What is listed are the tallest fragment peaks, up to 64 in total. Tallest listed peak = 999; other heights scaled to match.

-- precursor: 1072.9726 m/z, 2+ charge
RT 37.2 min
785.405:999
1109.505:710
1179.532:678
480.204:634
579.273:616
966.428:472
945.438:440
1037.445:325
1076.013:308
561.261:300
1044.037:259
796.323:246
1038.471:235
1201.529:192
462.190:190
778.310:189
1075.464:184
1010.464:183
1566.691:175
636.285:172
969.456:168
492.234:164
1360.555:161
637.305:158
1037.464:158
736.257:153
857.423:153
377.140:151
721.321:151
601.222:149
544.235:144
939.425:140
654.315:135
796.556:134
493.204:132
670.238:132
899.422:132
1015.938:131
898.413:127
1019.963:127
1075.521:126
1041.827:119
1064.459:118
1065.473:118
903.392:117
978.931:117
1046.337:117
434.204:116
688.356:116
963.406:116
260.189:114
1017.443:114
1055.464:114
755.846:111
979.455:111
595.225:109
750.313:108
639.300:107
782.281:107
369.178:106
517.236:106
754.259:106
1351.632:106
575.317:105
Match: STYQVGC[Carbamidomethyl]GIAYC[Carbamidomethyl]PNQDALK [0.90]
Precursor error: -16.8 ppm
Matched intensity: 43%
Backbone bonds with an ion: 8 of 18
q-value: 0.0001
Measured neutral mass: 2143.931 Da
Stretches of unproven order: S1-Q4, G6-C7, G8-I9, N14-K19
Fragment ions:
y(7): 785.405
y(10): 1179.532
b(4): 480.204
b(5): 579.273
b(9): 966.428
y(8): 945.438
b(5)-H2O: 561.261
b(7): 796.323
b(4)-H2O: 462.190
b(7)-H2O: 778.310
y(14): 1566.691
b(12): 1360.555
b(10): 1037.464
prec-NH3++: 1064.459
y(6): 688.356
internal-PNQDAL: 639.300

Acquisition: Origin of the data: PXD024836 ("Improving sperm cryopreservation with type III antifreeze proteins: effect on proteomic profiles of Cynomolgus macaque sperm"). Experimental condition: organism: Macaca fascicularis; material: sperm. The protein sample was treated with trypsin for digestion. Data acquired on timsTOF Pro.